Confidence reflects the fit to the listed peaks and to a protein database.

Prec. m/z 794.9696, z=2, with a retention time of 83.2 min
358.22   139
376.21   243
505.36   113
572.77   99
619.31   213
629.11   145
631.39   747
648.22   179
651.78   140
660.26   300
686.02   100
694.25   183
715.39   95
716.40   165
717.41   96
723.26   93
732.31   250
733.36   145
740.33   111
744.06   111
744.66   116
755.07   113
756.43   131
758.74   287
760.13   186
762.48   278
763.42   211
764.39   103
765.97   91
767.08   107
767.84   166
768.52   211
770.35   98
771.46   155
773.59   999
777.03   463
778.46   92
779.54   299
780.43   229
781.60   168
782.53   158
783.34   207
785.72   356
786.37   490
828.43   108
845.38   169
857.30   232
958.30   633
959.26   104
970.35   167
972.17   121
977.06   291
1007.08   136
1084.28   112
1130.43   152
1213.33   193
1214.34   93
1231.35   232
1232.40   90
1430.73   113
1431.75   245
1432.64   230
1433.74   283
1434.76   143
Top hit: (tmt)-QTGDLLLNEK(tmt) 50%; alternatively (tmt)-QTGDLLINEK(tmt) 50%
I/L variants: identical fragment masses.
Neutral mass: 1587.925 Da
Explained peaks (top candidate):
b1	358.22
y1	376.21
y2	505.36
y3	619.31
b4	631.39
y4	732.31
y4 M+1	733.36
precursor-H2O++	785.72
y5	845.38
b6	857.30
y6	958.30
y6 M+1	959.26
b7	970.35
b8	1084.28
y8	1130.43
b9	1213.33
b9 M+1	1214.34

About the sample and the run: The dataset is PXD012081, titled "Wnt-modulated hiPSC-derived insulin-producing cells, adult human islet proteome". The sample was sourced from Homo sapiens. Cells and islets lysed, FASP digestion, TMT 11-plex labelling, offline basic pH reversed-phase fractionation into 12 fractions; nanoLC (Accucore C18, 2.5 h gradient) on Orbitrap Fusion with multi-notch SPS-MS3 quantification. Sample details: run type: fraction series; material: hiPSC-derived pancreatic endocrine cells and adult pancreatic islets (mixed in TMT pool); extract: basic pH reversed-phase peptide fraction. Protein cleavage by trypsin. The fragmentation method was CID, and the measurements were made on Orbitrap Fusion. Low-resolution MS/MS; allow 0.5 m/z on fragment masses.